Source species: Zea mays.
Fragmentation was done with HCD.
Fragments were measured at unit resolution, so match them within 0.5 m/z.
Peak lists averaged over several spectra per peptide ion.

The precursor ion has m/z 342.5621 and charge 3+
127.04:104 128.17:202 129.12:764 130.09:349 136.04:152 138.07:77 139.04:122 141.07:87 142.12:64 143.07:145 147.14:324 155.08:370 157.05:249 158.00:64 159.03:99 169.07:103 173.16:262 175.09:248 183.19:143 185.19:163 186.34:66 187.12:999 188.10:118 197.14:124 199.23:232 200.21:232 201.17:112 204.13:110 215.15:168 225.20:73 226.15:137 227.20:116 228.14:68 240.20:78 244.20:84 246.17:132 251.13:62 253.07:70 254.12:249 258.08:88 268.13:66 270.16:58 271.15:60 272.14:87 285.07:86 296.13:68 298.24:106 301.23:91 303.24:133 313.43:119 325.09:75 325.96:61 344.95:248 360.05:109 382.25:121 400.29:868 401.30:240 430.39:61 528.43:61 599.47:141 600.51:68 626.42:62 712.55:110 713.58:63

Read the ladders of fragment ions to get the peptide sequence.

Charge 3+ and m/z 342.5621 put the neutral mass of the precursor at 1024.664 Da.

Reading from the C-terminal end, the y series starts at water plus a proton (19.018):
y1 147.14: +128.12 = K/Q
y2 246.17: +99.03 = V
y3 303.24: +57.07 = G
y4 400.29: +97.05 = P
y5 528.43: +128.14 = K/Q
y6 599.47: +71.04 = A
y7 712.55: +113.08 = L/I
Gap from the last y ion to MH+: 313.12 = a gap that this step does not resolve

So far the sequence reads (313.12 Da)LA(K/Q)PGV(K/Q), with masses in place of the unread parts. Read L as L or I.

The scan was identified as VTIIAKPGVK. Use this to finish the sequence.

The gap of 313.12 is VTI, calculated 313.200.
Whole peptide: calculated 1024.664 Da, measured 1024.664.

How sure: high, 99%
Peaks accounted for: 400.29 is y4, 129.12 is y1-H2O, 147.14 is y1, 173.16 is a2, 401.30 is y4 iso1, 183.19 is b2-H2O, 599.47 is y6, 303.24 is y3, 246.17 is y2, 712.55 is y7, 600.51 is y6 iso1, 713.58 is y7 iso1, 626.42 is b6, 528.43 is y5